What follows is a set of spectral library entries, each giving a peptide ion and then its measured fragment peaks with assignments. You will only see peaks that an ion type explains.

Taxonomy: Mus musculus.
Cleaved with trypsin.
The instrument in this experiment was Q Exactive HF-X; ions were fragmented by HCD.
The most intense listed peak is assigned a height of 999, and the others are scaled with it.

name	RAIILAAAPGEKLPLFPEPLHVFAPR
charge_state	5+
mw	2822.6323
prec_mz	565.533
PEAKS
{199.109, 143} [int PE-CO]
{211.144, 285} [int LP]
{227.103, 215} [int PE]
{233.165, 215} [int LF-CO]
{261.159, 199} [int LF]
{272.173, 177} [y2]
{319.722, 165} [b6 2+]
{341.226, 132} [b3]
{355.240, 113} [b7 2+]
{358.213, 205} [int PLF]
{363.705, 264} [y6 2+]
{412.223, 225} [int PGEK]
{454.313, 414} [b4]
{468.775, 555} [y8 2+]
{490.278, 335} [y4]
{567.398, 552} [b5]
{581.823, 422} [y10 2+]
{638.436, 999} [b6]
{655.356, 221} [y11 2+]
{681.480, 183} [a7]
{709.472, 894} [b7]
{726.406, 291} [y6]
{760.430, 297} [y13 2+]
{780.509, 358} [b8]
{936.543, 607} [y8]
{1065.583, 84} [y9]
{1162.637, 545} [y10]
END
Assignment confidence: confident

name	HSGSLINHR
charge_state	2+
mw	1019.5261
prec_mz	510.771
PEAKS
{86.097, 42} [L/I immonium]
{110.072, 999} [H immonium]
{175.119, 249} [y1]
{197.104, 73} [a2]
{201.124, 16} [int SL]
{207.088, 13} [b2-H2O]
{225.099, 309} [b2]
{312.179, 27} [y2]
{369.152, 12} [b4]
{501.766, 249} [precursor-H2O 2+]
{652.389, 24} [y5]
{709.360, 17} [b7]
{739.422, 28} [y6]
{779.415, 18} [y7-NH3]
{796.444, 205} [y7]
{866.457, 28} [y8-NH3]
{883.475, 284} [y8]
END
Assignment confidence: confident